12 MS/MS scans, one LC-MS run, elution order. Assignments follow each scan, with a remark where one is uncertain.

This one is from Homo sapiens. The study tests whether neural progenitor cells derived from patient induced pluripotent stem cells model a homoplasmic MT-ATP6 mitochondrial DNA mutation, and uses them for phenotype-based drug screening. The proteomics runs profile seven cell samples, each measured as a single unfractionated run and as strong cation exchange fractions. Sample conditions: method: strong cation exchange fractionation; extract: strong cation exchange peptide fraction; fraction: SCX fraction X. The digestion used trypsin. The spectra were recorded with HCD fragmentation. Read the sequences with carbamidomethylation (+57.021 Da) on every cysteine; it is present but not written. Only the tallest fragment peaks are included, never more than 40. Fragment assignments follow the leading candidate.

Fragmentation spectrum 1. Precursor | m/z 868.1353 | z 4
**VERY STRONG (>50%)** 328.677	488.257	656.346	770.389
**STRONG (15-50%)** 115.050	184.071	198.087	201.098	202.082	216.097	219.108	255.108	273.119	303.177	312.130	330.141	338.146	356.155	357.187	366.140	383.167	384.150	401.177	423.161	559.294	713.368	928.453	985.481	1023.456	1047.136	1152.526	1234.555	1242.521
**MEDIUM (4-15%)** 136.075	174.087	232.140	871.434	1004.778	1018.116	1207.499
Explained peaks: y2 = 232.14; y3 = 303.18; y5 = 488.26; y6 = 559.29; y7 = 656.35; y7 2+ = 328.68; y8 = 713.37; y8 2+ = 357.19; y9 = 770.39; y10 = 871.43; y11 = 928.45; y12 = 985.48; y26 2+ = 1152.53; y35 3+ = 1023.46; y36 3+ = 1047.14; b2 = 115.05; b3 = 202.08; b4 = 330.14; b5 = 401.18; b28 2+ = 1242.52; b3-H2O = 184.07; b4-H2O = 312.13; b5-H2O = 383.17; b5-NH3 = 384.15; a3 = 174.09; SQ-H2O internal = 198.09; SQ internal = 216.10; GSQ-H2O internal = 255.11; GSQ internal = 273.12; imm Y = 136.08
Possible identities:
  GGSQAGGSGSAGQYGSDQQHHLGSGSGAGGTGGPAGQAGR selected as M+1 [likely, 75%]
  GGSQAGGSGSAGQ(+0.98)YGSDQQHHLGSGSGAGGTGGPAGQAGR [long shot, 5%]
  another sequence or form [long shot, 20%]
Neutral mass: 3468.512 Da (M+1 peak)

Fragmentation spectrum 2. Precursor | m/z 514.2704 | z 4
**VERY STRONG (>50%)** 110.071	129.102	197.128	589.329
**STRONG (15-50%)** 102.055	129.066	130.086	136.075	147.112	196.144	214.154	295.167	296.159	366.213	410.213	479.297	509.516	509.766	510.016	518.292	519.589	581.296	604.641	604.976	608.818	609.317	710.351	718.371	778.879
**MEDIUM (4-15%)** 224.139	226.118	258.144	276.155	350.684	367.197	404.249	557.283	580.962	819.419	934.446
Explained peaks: y1 = 147.11; y2 = 276.16; y3 = 404.25; y4 = 518.29; y5 = 589.33; y5 2+ = 295.17; y6 = 718.37; y7 = 819.42; y7 2+ = 410.21; y8 = 934.45; y12 2+ = 710.35; y13 2+ = 778.88; y13 3+ = 519.59; y14 3+ = 557.28; y15 3+ = 580.96; y16 3+ = 604.64; y1-H2O = 129.10; y1-NH3 = 130.09; y2-H2O = 258.14; y6-H2O 2+ = 350.68; b2-H2O = 224.14; b3-NH3 = 296.16; b4-H2O = 366.21; b4-NH3 = 367.20; b5-H2O = 479.30; b11-H2O 2+ = 608.82; a2 = 214.15; precursor-H2O 4+ = 509.52; precursor-NH3 4+ = 509.77; imm E = 102.06; imm H = 110.07; precursor-NH3 4+ M+1 = 510.02; y15 3+ M+1 = 581.30; y16 3+ M+1 = 604.98; b11-H2O 2+ M+1 = 609.32
Possible identities:
  QIAAIHKDLEDTEANKEK selected as M+1 [very likely, 90%]
Modified residues: none
Calculated mass: 2052.0487 Da
Protein's organism: Homo sapiens
Neutral mass: 2053.052 Da (M+1 peak)

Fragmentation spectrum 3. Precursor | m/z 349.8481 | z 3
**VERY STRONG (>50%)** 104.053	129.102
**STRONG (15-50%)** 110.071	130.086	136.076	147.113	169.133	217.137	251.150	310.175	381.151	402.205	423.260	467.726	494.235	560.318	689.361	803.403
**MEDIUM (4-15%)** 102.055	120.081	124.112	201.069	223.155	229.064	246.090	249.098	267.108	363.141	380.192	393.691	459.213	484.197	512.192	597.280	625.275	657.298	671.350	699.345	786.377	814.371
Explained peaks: y1 = 147.11; y2 = 310.18; y3 = 423.26; y4 = 560.32; y5 = 689.36; y6 = 803.40; y6 2+ = 402.21; y7 2+ = 467.73; b5 = 625.28; y1-H2O = 129.10; y1-NH3 = 130.09; y5-H2O = 671.35; y6-NH3 = 786.38; y6-NH3 2+ = 393.69; y7-NH3 2+ = 459.21; a2 = 217.14; a5 = 597.28; HL-CO internal = 223.16; MN internal = 246.09; EH-H2O internal = 249.10; HL internal = 251.15; EH internal = 267.11; NEH-H2O internal = 363.14; EHL internal = 380.19; NEH internal = 381.15; NEHL internal = 494.24; MNEH internal = 512.19; imm E = 102.06; imm M = 104.05; imm H = 110.07; imm Y = 136.08
Possible identities:
  IMNEHLYK [near certain, 99%]
Modified residues: none
Calculated mass: 1046.5219 Da
Protein's organism: Homo sapiens
Neutral mass: 1046.522 Da

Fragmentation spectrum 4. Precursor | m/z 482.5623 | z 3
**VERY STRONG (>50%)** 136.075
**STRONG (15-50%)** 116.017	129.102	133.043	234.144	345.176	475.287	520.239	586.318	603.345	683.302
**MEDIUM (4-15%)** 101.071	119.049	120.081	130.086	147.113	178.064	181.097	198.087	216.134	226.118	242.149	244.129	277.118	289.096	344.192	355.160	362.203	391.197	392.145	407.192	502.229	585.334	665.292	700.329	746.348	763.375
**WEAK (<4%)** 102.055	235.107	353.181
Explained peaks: y1 = 147.11; y2 = 234.14; y3 = 362.20; y4 = 475.29; y5 = 603.35; y6 = 763.38; b2 = 244.13; b3 = 391.20; b4 = 520.24; b5 = 683.30; y1-H2O = 129.10; y1-NH3 = 130.09; y3-H2O = 344.19; y3-NH3 = 345.18; y5-H2O = 585.33; y5-NH3 = 586.32; y6-NH3 = 746.35; b2-H2O = 226.12; b4-H2O = 502.23; b5-H2O = 665.29; a2 = 216.13; QL internal = 242.15; FE internal = 277.12; CQ internal = 289.10; DFE internal = 392.15; imm Q = 101.07; imm E = 102.06; imm F = 120.08; imm C(cam) = 133.04; imm Y = 136.08
Possible identities:
  KDFEYCQLQSK [near certain, 99%]
Modified residues: only the fixed ones
Calculated mass: 1444.6657 Da
Protein's organism: Homo sapiens
Neutral mass: 1444.665 Da

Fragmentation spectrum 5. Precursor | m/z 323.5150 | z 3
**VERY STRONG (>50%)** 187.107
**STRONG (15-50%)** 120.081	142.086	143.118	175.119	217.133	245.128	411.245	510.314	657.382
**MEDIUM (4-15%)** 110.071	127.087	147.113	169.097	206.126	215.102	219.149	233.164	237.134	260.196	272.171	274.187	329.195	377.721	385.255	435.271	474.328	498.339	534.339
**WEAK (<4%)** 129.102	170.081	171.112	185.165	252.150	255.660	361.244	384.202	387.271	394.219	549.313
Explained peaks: y1 = 175.12; y2 = 274.19; y3 = 411.25; y3 2+ = 206.13; y4 = 510.31; y4 2+ = 255.66; y5 = 657.38; y5 2+ = 329.20; y6 2+ = 377.72; y6 3+ = 252.15; b2 = 215.10; y3-NH3 = 394.22; a2 = 187.11; PF-CO internal = 217.13; VH internal = 237.13; PF internal = 245.13; FVH internal = 384.20; imm H = 110.07; imm F = 120.08
Possible identities:
  DVPFVHVR [near certain, 99%]
Modified residues: none
Calculated mass: 967.5240 Da
Protein's organism: Homo sapiens
Neutral mass: 967.523 Da

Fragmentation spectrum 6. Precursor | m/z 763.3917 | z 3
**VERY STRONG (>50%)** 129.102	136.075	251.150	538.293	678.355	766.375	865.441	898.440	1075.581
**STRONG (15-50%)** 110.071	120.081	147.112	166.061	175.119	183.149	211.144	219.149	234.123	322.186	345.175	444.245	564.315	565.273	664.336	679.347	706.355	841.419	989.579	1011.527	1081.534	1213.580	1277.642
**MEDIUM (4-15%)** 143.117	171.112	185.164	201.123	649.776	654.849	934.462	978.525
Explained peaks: y1 = 147.11; y5 = 564.32; y6 = 679.35; y7 = 766.38; y8 = 865.44; y9 = 978.53; y10 = 1075.58; y10 2+ = 538.29; y12 = 1277.64; b2 = 251.15; b3 = 322.19; b5 = 565.27; b6 = 678.36; b7 = 841.42; b8 = 898.44; b9 = 1011.53; b11 = 1213.58; y1-H2O = 129.10; y2-NH3 = 201.12; b10-NH3 = 1081.53; GI-CO internal = 143.12; GI internal = 171.11; PL-CO internal = 183.15; PL internal = 211.14; imm H = 110.07; imm Y = 136.08
Possible identities:
  IHAENLYGISDPLVSDSMKAK [near certain, 99%]
Modified residues: none
Calculated mass: 2287.1518 Da
Protein's organism: Homo sapiens
Neutral mass: 2287.153 Da
Another precursor seems to contribute: TDKVFEVMLATDR/2 at m/z 762.89, with y1 = 175.12; b3 = 345.18; b4 = 444.25; y6 = 706.36; y8 = 934.46

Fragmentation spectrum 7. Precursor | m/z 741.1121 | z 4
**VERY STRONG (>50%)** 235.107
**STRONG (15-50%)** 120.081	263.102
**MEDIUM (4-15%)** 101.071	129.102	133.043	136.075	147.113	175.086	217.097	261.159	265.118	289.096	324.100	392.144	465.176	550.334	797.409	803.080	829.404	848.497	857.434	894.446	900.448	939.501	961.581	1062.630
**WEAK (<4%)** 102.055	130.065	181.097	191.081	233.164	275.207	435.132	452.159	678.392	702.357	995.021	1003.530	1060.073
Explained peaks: y1 = 147.11; y2 = 275.21; y4 = 550.33; y5 = 678.39; y7 = 848.50; y8 = 961.58; y9 = 1062.63; y16 2+ = 939.50; y17 2+ = 1003.53; y18 2+ = 1060.07; y20 3+ = 803.08; y21 3+ = 857.43; y22 3+ = 900.45; b2 = 263.10; b3 = 392.14; y1-H2O = 129.10; y17-NH3 2+ = 995.02; a2 = 235.11; CQ internal = 289.10; YC internal = 324.10; YCQ internal = 452.16; imm Q = 101.07; imm E = 102.06; imm F = 120.08; imm C(cam) = 133.04; imm Y = 136.08
Possible identities:
  DFEYCQLQSKVEDEQTLGLQFQKK [near certain, 99%]
Modified residues: only the fixed ones
Calculated mass: 2960.4226 Da
Protein's organism: Homo sapiens
Neutral mass: 2960.419 Da

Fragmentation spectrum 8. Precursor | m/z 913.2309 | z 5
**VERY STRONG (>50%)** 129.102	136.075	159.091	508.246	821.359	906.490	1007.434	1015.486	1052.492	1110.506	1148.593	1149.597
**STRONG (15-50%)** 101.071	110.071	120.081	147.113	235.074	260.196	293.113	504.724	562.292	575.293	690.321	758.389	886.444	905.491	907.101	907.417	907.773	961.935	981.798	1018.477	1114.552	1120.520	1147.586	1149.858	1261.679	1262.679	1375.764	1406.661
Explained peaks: y1 = 147.11; y4 = 575.29; y5 = 690.32; y6 = 821.36; y7 = 1007.43; y8 = 1120.52; y24 3+ = 981.80; y26 3+ = 1052.49; y28 3+ = 1149.86; b6 = 758.39; b7 = 886.44; b8 = 1015.49; b8 2+ = 508.25; b9 = 1114.55; b11 = 1406.66; y1-H2O = 129.10; YE internal = 293.11; imm Q = 101.07; imm H = 110.07; imm Y = 136.08; imm W = 159.09
Possible identities:
  KLNECLQEVYEPDWPGRDEANKIAENNDLLWMDYHQK selected as M+1 [very likely, 85%]
  another sequence or form [long shot, 15%]
Modified residues: only the fixed ones
Calculated mass: 4560.1114 Da
Protein's organism: Homo sapiens
Neutral mass: 4561.118 Da (M+1 peak)

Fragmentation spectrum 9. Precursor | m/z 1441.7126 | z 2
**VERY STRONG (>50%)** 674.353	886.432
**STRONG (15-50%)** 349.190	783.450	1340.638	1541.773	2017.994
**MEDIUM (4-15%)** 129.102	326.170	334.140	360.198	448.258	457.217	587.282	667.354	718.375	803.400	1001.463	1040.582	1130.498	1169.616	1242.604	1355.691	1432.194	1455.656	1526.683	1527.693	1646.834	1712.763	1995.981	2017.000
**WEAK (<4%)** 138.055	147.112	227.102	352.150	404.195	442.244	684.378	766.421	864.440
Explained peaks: y1 = 147.11; y3 = 349.19; y4 = 448.26; y6 = 674.35; y8 = 886.43; y9 = 1001.46; y10 = 1130.50; y12 = 1340.64; y13 = 1455.66; y14 = 1526.68; y15 = 1712.76; b6 = 684.38; b7 = 783.45; b10 = 1040.58; b11 = 1169.62; b12 = 1355.69; b14 = 1541.77; b18 = 1995.98; y1-H2O = 129.10; b6-NH3 = 667.35; b7-NH3 = 766.42; precursor-H2O 2+ = 1432.19; PE internal = 227.10; DPI internal = 326.17; VWGN internal = 457.22; y14 M+1 = 1527.69
Possible identities:
  VKVWGNVGTVEWADPIEDPDPEVMAK selected as M+1 [very likely, 90%]
Modified residues: none
Calculated mass: 2880.4004 Da
Protein's organism: Homo sapiens
Neutral mass: 2881.411 Da (M+1 peak)

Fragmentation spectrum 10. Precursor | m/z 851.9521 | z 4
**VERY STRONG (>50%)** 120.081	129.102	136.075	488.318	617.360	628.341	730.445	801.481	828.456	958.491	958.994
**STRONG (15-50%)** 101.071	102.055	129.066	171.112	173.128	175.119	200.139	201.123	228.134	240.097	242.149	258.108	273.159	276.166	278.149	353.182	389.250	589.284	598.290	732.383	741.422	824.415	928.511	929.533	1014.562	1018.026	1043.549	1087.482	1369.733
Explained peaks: y1 = 175.12; y2 = 276.17; y3 = 389.25; y4 = 488.32; y5 = 617.36; y6 = 730.45; y7 = 801.48; y8 = 929.53; y12 = 1369.73; b2 = 258.11; b11 2+ = 598.29; b19 2+ = 1018.03; b29 3+ = 1043.55; b2-H2O = 240.10; b3-H2O = 353.18; b11-H2O 2+ = 589.28; a1 = 102.06; LS-CO internal = 173.13; KA internal = 200.14; LS internal = 201.12; QL internal = 242.15; imm Q = 101.07
Possible identities:
  EQLSSANHSLQLASQIQKAPDVEQAIEVLTR selected as M+1 [very likely, 90%]
Modified residues: none
Calculated mass: 3402.7743 Da
Protein's organism: Homo sapiens
Neutral mass: 3403.779 Da (M+1 peak)

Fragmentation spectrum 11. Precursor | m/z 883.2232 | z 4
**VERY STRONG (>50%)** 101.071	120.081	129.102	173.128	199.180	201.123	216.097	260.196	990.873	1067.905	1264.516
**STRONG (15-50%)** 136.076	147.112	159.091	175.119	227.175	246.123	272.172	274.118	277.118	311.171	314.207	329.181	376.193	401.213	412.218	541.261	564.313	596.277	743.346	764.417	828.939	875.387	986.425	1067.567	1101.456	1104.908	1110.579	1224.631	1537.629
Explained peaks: y1 = 147.11; y2 = 260.20; y6 = 764.42; y26 3+ = 990.87; y28 3+ = 1067.57; b2 = 201.12; b3 = 329.18; y1-H2O = 129.10; b3-H2O = 311.17; b4-H2O = 412.22; b5-H2O = 541.26; a2 = 173.13; VTL internal = 314.21; imm Q = 101.07; imm F = 120.08; y28 3+ M+1 = 1067.91
Possible identities:
  LSQTEPVTLIKDIENQTVLKDNDAVFEIDIK selected as M+1 [toss-up, 60%]
  another sequence or form [toss-up, 40%]
Neutral mass: 3528.864 Da (M+1 peak)

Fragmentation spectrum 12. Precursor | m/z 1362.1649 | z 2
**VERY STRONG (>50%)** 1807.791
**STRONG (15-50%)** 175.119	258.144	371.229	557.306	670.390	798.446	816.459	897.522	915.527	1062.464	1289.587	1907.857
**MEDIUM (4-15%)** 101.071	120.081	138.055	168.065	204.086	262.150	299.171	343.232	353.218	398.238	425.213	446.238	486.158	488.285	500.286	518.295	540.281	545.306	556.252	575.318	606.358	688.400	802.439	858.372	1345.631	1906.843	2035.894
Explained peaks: y1 = 175.12; y2 = 262.15; y3 = 425.21; y4 = 556.25; y7 = 858.37; y9 = 1062.46; y12 = 1289.59; y16 = 1807.79; y17 = 1906.84; b3 = 258.14; b4 = 371.23; b5 = 518.30; b6 = 575.32; b7 = 688.40; b8 = 816.46; b9 = 915.53; b4-H2O = 353.22; b5-H2O = 500.29; b6-H2O = 557.31; b7-H2O = 670.39; b8-H2O = 798.45; b9-H2O = 897.52; a4 = 343.23; GLQ internal = 299.17; GLQV internal = 398.24; FGLQ internal = 446.24; imm Q = 101.07; imm F = 120.08; y17 M+1 = 1907.86
Possible identities:
  SLGLFGLQVPEEYGGLGFSNTMYSR selected as M+1 [very likely, 90%]
Modified residues: none
Calculated mass: 2721.3109 Da
Protein's organism: Homo sapiens
Neutral mass: 2722.315 Da (M+1 peak)